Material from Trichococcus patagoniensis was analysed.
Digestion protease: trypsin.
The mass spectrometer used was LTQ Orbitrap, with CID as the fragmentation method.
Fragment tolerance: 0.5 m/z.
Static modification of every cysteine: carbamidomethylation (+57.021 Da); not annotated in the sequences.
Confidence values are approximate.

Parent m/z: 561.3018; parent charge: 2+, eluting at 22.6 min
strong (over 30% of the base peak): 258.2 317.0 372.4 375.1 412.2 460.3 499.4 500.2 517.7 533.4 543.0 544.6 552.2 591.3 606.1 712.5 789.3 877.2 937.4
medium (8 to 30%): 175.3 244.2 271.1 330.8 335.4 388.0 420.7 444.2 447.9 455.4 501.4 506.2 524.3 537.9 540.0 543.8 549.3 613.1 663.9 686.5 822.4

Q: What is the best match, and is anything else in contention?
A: LADAYGITAAR - very likely

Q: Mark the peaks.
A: 175.3: y1, 317.0: y3, 822.4: y8, 412.2: y8^2, 937.4: y9, 591.3: b6, 552.2: precursor-18^2